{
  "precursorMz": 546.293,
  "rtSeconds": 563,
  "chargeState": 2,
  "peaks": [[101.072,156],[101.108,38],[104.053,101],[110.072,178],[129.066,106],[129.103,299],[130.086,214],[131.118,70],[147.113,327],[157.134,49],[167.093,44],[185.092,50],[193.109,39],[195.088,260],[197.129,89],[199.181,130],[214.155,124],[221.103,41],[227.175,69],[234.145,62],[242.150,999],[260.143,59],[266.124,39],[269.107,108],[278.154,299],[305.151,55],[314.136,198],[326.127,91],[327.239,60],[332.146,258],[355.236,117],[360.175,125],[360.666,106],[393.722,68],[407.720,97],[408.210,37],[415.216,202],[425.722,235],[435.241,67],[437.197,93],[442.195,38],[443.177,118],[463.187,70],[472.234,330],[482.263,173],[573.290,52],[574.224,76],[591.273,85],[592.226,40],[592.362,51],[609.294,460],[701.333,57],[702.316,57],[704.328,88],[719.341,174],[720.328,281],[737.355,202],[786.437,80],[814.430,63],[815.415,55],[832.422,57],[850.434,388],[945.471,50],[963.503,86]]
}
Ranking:
1. GAILQHGHMK (almost certain)
Monoisotopic mass: 1090.5706 Da | Matched intensity: 77% | Cleavages seen: 8 of 9 | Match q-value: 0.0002 | Observed mass: 1090.571 Da | Stretches of unproven order: G1-A2
Peak identities:
147.11 → y(1)
278.15 → y(2)
415.22 → y(3)
472.23 → y(4)
609.29 → y(5)
305.15 → y(5)^2
737.36 → y(6)
850.43 → y(7)
425.72 → y(7)^2
482.26 → y(8)^2
129.07 → b(2)
242.15 → b(3)
355.24 → b(4)
814.43 → b(8)
407.72 → b(8)^2
945.47 → b(9)
129.10 → y(1)-H2O
130.09 → y(1)-NH3
260.14 → y(2)-H2O
720.33 → y(6)-NH3
360.67 → y(6)-NH3^2
101.07 → a(2)
214.16 → a(3)
327.24 → a(4)
786.44 → a(8)
167.09 → int HG-CO
195.09 → int HG
199.18 → int IL-CO
227.18 → int IL
266.12 → int QH
269.11 → int HM
326.13 → int GHM
332.15 → int HGH
463.19 → int HGHM
101.11 → imm K
104.05 → imm M
110.07 → imm H

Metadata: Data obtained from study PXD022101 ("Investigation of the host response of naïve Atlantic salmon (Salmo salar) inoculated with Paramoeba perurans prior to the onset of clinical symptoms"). Sample organism: Salmo salar. The sample: material: blood serum. Digestion of the proteins employed trypsin. Spectra were recorded on Q Exactive using HCD fragmentation.